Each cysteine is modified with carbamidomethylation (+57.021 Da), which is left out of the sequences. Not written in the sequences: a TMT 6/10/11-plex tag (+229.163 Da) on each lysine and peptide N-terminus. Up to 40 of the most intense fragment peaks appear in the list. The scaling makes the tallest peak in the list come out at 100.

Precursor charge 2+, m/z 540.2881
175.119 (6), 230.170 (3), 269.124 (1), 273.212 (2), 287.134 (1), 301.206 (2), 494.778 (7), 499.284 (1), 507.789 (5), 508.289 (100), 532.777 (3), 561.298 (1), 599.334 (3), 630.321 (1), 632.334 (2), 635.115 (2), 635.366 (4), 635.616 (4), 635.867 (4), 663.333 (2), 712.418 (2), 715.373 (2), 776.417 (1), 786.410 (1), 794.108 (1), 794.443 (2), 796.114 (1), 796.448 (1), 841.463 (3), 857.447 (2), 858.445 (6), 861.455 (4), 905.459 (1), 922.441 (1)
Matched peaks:
* 175.119 = y1 +R
* 561.298 = y5
* 632.334 = y6 +A
* 301.206 = b1 +A
* 663.333 = b5
* 776.417 = b6 +I
* 905.459 = b7 +E
* 287.134 = y2-17
* 715.373 = y7-64
* 599.334 = b5-64
* 712.418 = b6-64
* 841.463 = b7-64
* 273.212 = a1
* 508.289 = precursor-64(2+)
* 230.170 = cleaved tag
Proposed peptides:
- AM(+15.99)AGSIER | 0.90
Formula: C41[13C]4H79N12[15N]O15S | Monoisotopic mass: 1078.5644 Da | Matched intensity: 72% | Backbone bonds with an ion: 6 of 7 | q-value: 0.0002 | Source protein: threonine--tRNA ligase (CTHT_0048800, G0SB41) | Protein positions: 640-647 | Protein's organism: Chaetomium thermophilum | Observed mass: 1078.562 Da | Order taken from the database: G4-S5

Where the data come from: Biological source: Thermochaetoides thermophila. The sample: strain: CGMCC 3.17990; material: mycelium; medium: CCM medium; time: 3 days growth; temperature: 30, 50 and 55 °C mixed in one TMT set; fraction: 10. The digest was prepared with trypsin. Note that the data were acquired on Q Exactive Plus with HCD fragmentation.